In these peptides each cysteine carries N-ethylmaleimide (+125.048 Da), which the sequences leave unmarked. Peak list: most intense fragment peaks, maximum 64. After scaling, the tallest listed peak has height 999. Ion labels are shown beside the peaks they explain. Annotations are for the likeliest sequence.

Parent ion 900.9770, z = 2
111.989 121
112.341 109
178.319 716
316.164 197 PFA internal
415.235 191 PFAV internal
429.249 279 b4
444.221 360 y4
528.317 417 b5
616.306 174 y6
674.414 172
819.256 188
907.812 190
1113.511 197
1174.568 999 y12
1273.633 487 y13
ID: IPFAVVGSDTVVATPDGR
Reliability: fairly high, 90%
Error: -1.3 ppm; Share of listed intensity explained: 65%; Cleavages seen: 5 of 17; Protein: BY PROTMAP: gi|472586028|gb|EMS23570.1| septin AspB [Rhodosporidium toruloides NP11] gi|647395569|emb|CDR37087.1| RHTO0S02e10594g1_1 [Rhodosporidium toruloides] (FGENESH: predicted gene_1.117, A0A0K3CAT7); Location: 244-261; Taxon: Rhodotorula toruloides

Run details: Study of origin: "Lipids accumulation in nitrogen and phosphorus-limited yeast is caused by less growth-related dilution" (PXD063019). The study covers Yarrowia lipolytica and Rhodotorula toruloides. The proteins underwent trypsin digestion. Method used for fragmentation: HCD.